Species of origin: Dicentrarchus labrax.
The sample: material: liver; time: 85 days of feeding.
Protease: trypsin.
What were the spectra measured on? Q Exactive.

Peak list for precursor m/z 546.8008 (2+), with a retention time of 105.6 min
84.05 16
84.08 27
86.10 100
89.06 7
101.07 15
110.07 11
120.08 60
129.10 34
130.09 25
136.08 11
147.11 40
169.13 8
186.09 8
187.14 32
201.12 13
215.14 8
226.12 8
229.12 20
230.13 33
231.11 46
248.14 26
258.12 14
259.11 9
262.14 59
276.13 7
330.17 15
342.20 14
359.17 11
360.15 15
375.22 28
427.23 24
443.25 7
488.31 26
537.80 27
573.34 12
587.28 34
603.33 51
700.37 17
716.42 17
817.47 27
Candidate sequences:
* QFTIDLLDK (firm)
Molecular formula: C50H81N11O16
Mass error: +0.7 ppm
Intensity explained: 82%
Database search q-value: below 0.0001
From protein: Carboxylesterase 2b (ces2b, A0A8P4GEB0)
Organism: Dicentrarchus labrax
Observed mass: 1091.587 Da
Order taken from the database: Q1-F2
Marked peaks: y1 (147.11); y2 (262.14); y3 (375.22); y4 (488.31); y5 (603.33); y6 (716.42); y7 (817.47); b2 (276.13); y1-18 (129.10); y1-17 (130.09); b2-18 (258.12); b2-17 (259.11); b3-18 (359.17); b3-17 (360.15); b5-18 (587.28); b6-18 (700.37); a1 (101.07); a2 (248.14); prec-18^2 (537.80); TI-28 internal (187.14); ID-28 internal (201.12); TI internal (215.14); ID internal (229.12); TID internal (330.17); IDL internal (342.20); TIDL internal (443.25); imm Q-17 (84.05); imm K-17 (84.08); imm L/I (86.10); imm F (120.08)